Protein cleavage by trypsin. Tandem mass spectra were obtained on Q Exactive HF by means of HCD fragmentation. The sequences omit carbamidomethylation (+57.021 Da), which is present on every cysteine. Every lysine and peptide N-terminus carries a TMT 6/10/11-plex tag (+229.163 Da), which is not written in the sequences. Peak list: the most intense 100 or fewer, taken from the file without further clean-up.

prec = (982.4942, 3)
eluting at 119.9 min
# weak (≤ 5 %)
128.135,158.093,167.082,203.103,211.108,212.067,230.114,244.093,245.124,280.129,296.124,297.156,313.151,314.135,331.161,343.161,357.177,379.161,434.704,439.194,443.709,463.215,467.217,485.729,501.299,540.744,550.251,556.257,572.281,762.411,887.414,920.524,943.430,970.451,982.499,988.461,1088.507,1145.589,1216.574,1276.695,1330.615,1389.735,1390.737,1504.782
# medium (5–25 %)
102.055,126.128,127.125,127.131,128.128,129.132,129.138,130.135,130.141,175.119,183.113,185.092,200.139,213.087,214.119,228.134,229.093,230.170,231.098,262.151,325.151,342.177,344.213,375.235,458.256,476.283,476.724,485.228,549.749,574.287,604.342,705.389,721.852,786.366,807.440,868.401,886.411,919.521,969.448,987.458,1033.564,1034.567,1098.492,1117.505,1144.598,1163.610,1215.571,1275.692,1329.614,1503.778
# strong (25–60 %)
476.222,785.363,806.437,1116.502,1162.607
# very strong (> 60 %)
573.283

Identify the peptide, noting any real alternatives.
NNDPDTTEVNLNNIENITTQTLSR - near certain, 99%

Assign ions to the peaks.
175.12: y1
262.15: y2
375.24: y3
476.28: y4
604.34: y5
705.39: y6
806.44: y7
919.52: y8
1033.56: y9
1162.61: y10
1275.69: y11
1389.74: y12
1503.78: y13
344.21: b1
458.26: b2
573.28: b3
785.36: b5
886.41: b6
987.46: b7
1116.50: b8
1215.57: b9
1329.61: b10
158.09: y1-NH3
245.12: y2-NH3
1144.60: y10-H2O
556.26: b3-NH3
868.40: b6-H2O
969.45: b7-H2O
1098.49: b8-H2O
1088.51: a8
982.50: precursor+++
185.09: internal-DP-CO
200.14: internal-NL-CO
203.10: internal-TT
213.09: internal-DP
214.12: internal-VN
228.13: internal-NL
229.09: internal-NN
230.11: internal-TQ
231.10: internal-TE
244.09: internal-EN
296.12: internal-PDT-H2O
313.15: internal-TTQ-H2O
314.14: internal-PDT
325.15: internal-EVN-H2O
331.16: internal-TTQ
342.18: internal-NLN
343.16: internal-EVN
357.18: internal-NIE
102.06: E immonium
230.17: tag ion
126.13: tag reporter
127.13: tag reporter
127.13: tag reporter
128.13: tag reporter
128.14: tag reporter
129.13: tag reporter
129.14: tag reporter
130.14: tag reporter
130.14: tag reporter
574.29: b3 isotope
786.37: b5 isotope
807.44: y7 isotope
887.41: b6 isotope
920.52: y8 isotope
970.45: b7-H2O isotope
988.46: b7 isotope
1034.57: y9 isotope
1117.51: b8 isotope
1163.61: y10 isotope
1216.57: b9 isotope
1276.70: y11 isotope
1330.62: b10 isotope
1390.74: y12 isotope
1504.78: y13 isotope